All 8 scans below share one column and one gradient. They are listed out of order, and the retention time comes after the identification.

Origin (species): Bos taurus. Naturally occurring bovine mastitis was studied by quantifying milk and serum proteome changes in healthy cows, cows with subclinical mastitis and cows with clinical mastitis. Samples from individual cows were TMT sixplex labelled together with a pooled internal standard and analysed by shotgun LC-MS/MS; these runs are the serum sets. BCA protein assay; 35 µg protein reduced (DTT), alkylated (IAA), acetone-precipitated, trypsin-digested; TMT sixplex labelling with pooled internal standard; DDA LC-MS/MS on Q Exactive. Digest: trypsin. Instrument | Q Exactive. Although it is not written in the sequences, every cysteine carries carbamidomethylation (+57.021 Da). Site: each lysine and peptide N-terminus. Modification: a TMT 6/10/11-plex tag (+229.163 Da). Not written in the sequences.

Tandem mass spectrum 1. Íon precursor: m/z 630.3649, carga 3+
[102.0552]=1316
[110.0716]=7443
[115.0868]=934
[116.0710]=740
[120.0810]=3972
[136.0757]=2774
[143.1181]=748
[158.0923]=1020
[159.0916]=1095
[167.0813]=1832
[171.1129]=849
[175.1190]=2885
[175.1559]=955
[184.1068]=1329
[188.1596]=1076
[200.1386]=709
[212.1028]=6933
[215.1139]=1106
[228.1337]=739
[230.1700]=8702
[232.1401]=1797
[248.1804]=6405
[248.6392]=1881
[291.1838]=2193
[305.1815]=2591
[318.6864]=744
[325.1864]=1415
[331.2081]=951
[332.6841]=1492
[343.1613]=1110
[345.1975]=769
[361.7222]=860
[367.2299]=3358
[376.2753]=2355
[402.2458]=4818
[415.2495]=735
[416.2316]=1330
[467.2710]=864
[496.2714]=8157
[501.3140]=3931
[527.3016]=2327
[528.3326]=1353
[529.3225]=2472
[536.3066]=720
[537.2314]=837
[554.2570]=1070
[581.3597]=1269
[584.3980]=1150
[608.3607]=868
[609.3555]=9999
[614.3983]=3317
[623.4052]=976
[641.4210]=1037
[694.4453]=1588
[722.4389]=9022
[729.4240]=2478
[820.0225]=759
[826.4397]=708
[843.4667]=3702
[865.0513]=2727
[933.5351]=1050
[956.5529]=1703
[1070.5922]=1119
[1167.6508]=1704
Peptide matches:
1. HELLPNLNDLVAVGR: near certain, 99%
Marked peaks:
609.3555  b3
722.4389  b4
230.1700  cleaved tag
496.2714  b2
110.0716  immonium H
212.1028  PN internal
402.2458  y4
501.3140  y5
843.4667  y8
367.2299  b1
614.3983  y6
175.1190  y1
305.1815  b3^2+
729.4240  y7
248.6392  b2^2+
232.1401  y2
1167.6508  y11
956.5529  y9
694.4453  a4
325.1864  LPN internal
184.1068  PN-28 internal
102.0552  immonium E
581.3597  a3
1070.5922  y10
343.1613  LND internal
215.1139  y2-17
554.2570  PNLND internal
933.5351  b6
158.0923  y1-17
331.2081  y3
467.2710  b6^2+
361.7222  b4^2+
171.1129  VA internal
143.1181  VA-28 internal
228.1337  NL internal
200.1386  NL-28 internal
826.4397  y8-17
Recorded at 89.2 min

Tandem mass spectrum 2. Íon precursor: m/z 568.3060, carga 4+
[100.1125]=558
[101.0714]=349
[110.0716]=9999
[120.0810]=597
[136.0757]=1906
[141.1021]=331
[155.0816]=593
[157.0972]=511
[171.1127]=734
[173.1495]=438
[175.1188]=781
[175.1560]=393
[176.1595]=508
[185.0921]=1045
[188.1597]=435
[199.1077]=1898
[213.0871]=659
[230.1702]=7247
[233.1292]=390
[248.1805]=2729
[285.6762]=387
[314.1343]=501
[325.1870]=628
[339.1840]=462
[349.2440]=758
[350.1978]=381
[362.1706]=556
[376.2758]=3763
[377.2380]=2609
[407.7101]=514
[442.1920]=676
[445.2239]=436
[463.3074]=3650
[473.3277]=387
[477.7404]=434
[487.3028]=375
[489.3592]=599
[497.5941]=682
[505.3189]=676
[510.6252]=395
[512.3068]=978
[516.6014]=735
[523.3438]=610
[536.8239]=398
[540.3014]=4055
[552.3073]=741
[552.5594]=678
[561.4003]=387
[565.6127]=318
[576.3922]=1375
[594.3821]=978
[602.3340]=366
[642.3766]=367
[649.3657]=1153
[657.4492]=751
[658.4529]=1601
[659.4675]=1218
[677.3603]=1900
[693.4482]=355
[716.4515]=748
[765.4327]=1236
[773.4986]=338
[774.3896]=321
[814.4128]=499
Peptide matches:
1. FYHPDKEDGM(ox)LSK: near certain, 99%
Marked peaks:
110.0716  immonium H
230.1702  cleaved tag
540.3014  b2
376.2758  y1
463.3074  y2
377.2380  b1
136.0757  immonium Y
677.3603  b3
576.3922  y3
649.3657  a3
185.0921  PD-28 internal
512.3068  a2
349.2440  a1
716.4515  y5-64
552.3073  precursor-64^4+
516.6014  b9^3+
497.5941  b8^3+
552.5594  precursor-64^4+ 13C
213.0871  PD internal
120.0810  immonium F
814.4128  PDKED internal
339.1840  b3^2+
445.2239  b5^2+
602.3340  DKE internal
565.6127  b10^3+
Recorded at 61.5 min

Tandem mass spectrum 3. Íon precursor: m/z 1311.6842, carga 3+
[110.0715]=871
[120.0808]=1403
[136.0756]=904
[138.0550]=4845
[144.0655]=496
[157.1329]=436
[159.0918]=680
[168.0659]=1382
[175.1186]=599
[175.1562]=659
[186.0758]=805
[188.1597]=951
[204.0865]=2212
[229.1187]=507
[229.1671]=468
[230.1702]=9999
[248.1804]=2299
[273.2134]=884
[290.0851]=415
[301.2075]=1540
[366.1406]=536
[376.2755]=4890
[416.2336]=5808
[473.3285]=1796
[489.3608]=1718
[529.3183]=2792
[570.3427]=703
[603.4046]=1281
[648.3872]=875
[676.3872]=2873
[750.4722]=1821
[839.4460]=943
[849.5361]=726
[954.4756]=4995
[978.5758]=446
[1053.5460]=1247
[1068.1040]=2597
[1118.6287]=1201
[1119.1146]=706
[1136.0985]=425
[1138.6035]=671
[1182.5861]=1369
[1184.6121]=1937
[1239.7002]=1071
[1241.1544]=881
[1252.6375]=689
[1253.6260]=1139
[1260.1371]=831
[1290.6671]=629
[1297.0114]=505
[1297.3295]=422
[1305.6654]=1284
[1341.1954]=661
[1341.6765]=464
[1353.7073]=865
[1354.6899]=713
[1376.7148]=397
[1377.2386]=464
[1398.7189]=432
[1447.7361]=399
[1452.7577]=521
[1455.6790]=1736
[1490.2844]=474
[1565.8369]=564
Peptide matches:
1. ADLFYDVEASDLETPKDIVTNCEVFNLK: near certain, 99%
Marked peaks:
230.1702  cleaved tag
416.2336  b2
954.4756  b6
376.2755  y1
676.3872  b4
529.3183  b3
1068.1040  y14^2+
1184.6121  b17^2+
750.4722  y4
1455.6790  b11
489.3608  y2
301.2075  b1
120.0808  immonium F
1182.5861  b8
1305.6654  precursor-18^3+
603.4046  y3
1053.5460  b7
1118.6287  y15^2+
1253.6260  b9
1239.7002  y17^2+
839.4460  b5
136.0756  immonium Y
273.2134  a1
1241.1544  b18^2+
648.3872  a4
1353.7073  y9
849.5361  y5
570.3427  PKD internal
1252.6375  y8
1138.6035  y7
1341.1954  b20^2+
1290.6671  b19^2+
1565.8369  y11
1452.7577  y10
229.1187  DL internal
1490.2844  y22^2+
978.5758  y6
Recorded at 106.2 min

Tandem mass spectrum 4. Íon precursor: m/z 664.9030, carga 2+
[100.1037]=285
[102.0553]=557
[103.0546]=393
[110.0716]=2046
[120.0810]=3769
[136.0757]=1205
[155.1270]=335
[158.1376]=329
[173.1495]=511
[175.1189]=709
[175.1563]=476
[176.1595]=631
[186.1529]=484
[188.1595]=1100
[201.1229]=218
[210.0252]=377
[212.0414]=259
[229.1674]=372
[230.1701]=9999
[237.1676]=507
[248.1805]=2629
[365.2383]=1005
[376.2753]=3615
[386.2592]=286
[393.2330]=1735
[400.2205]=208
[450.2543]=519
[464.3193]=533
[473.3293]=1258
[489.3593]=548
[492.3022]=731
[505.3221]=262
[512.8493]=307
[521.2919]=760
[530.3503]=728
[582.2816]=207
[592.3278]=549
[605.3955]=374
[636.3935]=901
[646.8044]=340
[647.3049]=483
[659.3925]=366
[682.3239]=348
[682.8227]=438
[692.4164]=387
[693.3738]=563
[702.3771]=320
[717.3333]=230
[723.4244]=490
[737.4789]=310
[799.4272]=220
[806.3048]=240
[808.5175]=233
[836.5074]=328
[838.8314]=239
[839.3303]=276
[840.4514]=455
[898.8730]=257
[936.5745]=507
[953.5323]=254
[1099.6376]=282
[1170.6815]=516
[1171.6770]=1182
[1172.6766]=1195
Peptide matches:
1. YGAATFIK: near certain, 99%
Marked peaks:
230.1701  cleaved tag
120.0810  immonium F
376.2753  y1
393.2330  b1
136.0757  immonium Y
365.2383  a1
521.2919  b3
693.3738  b5
592.3278  b4
489.3593  y2
450.2543  b2
936.5745  y7
840.4514  b6
737.4789  y4
953.5323  b7
808.5175  y5
Recorded at 72.3 min

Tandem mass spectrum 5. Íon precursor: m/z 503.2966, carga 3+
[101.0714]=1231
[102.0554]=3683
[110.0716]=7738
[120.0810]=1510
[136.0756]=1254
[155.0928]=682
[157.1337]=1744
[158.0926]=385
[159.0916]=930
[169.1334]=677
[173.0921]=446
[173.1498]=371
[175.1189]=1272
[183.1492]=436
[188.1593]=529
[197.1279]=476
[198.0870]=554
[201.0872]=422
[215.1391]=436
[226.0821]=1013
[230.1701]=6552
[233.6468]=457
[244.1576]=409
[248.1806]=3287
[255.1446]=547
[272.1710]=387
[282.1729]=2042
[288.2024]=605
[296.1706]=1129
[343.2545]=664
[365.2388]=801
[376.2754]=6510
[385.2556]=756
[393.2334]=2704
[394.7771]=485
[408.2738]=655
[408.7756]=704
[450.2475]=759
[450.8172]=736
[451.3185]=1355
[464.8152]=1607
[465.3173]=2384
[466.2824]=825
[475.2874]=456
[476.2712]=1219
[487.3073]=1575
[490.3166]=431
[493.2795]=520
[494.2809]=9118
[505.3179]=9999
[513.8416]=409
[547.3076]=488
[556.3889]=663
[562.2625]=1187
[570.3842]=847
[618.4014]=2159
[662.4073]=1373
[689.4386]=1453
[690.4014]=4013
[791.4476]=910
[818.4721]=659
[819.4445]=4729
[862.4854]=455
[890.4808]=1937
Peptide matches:
1. YTPVEAIEK: near certain, 99%
Marked peaks:
505.3179  y2
494.2809  b2
230.1701  cleaved tag
376.2754  y1
819.4445  b5
690.4014  b4
102.0554  immonium E
393.2334  b1
618.4014  y3
890.4808  b6
487.3073  y2-18
689.4386  y4
662.4073  a4
136.0756  immonium Y
476.2712  b2-18
791.4476  a5
466.2824  a2
365.2388  a1
169.1334  PV-28 internal
197.1279  PV internal
862.4854  a6
173.0921  EA-28 internal
201.0872  EA internal
244.1576  y2-18^2+
Recorded at 71.3 min

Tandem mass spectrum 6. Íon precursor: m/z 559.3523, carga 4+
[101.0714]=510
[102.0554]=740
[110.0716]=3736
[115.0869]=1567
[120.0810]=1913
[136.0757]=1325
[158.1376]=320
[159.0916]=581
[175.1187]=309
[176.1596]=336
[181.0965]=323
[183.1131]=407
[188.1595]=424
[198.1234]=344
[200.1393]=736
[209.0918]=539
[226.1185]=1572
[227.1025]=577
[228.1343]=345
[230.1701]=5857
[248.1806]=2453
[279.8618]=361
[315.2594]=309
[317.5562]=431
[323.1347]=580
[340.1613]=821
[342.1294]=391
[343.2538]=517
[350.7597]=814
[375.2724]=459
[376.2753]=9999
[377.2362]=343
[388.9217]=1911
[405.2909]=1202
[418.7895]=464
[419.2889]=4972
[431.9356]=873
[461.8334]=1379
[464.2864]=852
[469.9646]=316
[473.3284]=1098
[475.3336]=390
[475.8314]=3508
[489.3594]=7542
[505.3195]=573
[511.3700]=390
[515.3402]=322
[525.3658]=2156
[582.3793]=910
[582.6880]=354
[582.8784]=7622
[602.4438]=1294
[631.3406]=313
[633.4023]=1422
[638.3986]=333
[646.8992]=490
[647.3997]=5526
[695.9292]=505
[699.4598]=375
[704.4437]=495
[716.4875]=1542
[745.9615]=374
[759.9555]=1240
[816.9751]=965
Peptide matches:
1. LKHLVDEPQNLIK: near certain, 99%
Marked peaks:
376.2753  y1
582.8784  b6^2+
489.3594  y2
230.1701  cleaved tag
647.3997  b7^2+
419.2889  b3^2+
110.0716  immonium H
475.8314  b4^2+
525.3658  b5^2+
388.9217  b6^3+
226.1185  PQ internal
716.4875  y4
602.4438  y3
759.9555  b9^2+
816.9751  b10^2+
431.9356  b7^3+
464.2864  b8^3+
340.1613  PQN internal
350.7597  b2^2+
102.0554  immonium E
200.1393  NL-28 internal
227.1025  EP internal
209.0918  EP-18 internal
343.2538  b1
101.0714  immonium Q
695.9292  b8^2+
317.5562  b4^3+
342.1294  DEP internal
699.4598  y4-17
279.8618  b3^3+
228.1343  NL internal
198.1234  PQ-28 internal
638.3986  b7-18^2+
315.2594  a1
Recorded at 76.4 min

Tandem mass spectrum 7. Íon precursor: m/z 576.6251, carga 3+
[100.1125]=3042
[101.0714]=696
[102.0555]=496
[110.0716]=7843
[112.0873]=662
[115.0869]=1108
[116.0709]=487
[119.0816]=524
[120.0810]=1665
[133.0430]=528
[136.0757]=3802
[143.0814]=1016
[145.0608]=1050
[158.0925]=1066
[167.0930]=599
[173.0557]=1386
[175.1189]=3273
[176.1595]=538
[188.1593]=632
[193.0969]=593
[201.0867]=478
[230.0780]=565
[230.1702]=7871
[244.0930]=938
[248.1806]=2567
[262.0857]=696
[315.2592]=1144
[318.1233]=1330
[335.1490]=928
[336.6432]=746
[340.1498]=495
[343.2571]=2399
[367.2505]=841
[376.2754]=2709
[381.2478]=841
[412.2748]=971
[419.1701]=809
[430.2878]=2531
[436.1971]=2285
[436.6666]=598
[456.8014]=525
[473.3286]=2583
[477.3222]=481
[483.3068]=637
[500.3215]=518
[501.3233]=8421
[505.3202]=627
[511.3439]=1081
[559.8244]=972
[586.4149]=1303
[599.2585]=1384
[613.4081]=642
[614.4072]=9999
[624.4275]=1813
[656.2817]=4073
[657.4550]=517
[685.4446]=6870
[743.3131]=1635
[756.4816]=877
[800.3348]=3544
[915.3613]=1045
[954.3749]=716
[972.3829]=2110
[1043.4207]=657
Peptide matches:
1. LSALAAGDGSGYTCR: near certain, 99%
Marked peaks:
614.4072  b4
501.3233  b3
230.1702  cleaved tag
685.4446  b5
656.2817  y5
136.0757  immonium Y
800.3348  y7
175.1189  y1
473.3286  a3
430.2878  b2
343.2571  b1
436.1971  y3
972.3829  y9
743.3131  y6
173.0557  GD internal
599.2585  y4
318.1233  y2-17
586.4149  a4
315.2592  a1
115.0869  AA-28 internal
158.0925  y1-17
145.0608  GS internal
915.3613  y8
143.0814  AA internal
412.2748  b2-18
244.0930  AGD internal
335.1490  y2
756.4816  b6
419.1701  y3-17
954.3749  y9-18
262.0857  TC internal
112.0873  immonium R-17
1043.4207  y10
230.0780  GDG internal
133.0430  immonium C(cam)
Recorded at 70.2 min

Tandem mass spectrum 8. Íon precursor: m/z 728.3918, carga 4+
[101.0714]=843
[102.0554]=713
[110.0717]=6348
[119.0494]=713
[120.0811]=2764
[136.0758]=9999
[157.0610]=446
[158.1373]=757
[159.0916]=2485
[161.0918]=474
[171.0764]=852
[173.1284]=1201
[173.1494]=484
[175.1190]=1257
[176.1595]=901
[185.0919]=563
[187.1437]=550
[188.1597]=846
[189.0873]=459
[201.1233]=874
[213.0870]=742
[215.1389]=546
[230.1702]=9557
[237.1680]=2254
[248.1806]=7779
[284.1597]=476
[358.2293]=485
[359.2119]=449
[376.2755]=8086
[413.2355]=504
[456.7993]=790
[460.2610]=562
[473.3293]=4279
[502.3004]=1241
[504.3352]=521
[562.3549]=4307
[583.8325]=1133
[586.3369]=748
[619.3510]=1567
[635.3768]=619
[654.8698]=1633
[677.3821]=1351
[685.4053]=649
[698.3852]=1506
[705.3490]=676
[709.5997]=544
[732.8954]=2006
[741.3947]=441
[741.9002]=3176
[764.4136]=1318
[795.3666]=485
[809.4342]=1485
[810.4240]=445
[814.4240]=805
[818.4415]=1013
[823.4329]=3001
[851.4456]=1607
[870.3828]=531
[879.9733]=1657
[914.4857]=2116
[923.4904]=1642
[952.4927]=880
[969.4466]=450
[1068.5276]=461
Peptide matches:
1. QSNSKYAASSYLSLTSSDWK: near certain, 99%
Marked peaks:
136.0758  immonium Y
230.1702  cleaved tag
376.2755  y1
562.3549  y2
741.9002  b10^2+
823.4329  b11^2+
159.0916  immonium W
914.4857  b13-18^2+
732.8954  b10-18^2+
879.9733  b12^2+
923.4904  b13^2+
654.8698  b8^2+
851.4456  y5
619.3510  b7^2+
698.3852  b9^2+
677.3821  y3
764.4136  y4
502.3004  b5^2+
173.1284  LS-28 internal
583.8325  b6^2+
952.4927  y6
201.1233  LS internal
171.0764  TS-18 internal
101.0714  immonium Q
814.4240  b11-18^2+
187.1437  LT-28 internal
215.1389  LT internal
358.2293  b1
161.0918  TS-28 internal
189.0873  TS internal
Recorded at 80.5 min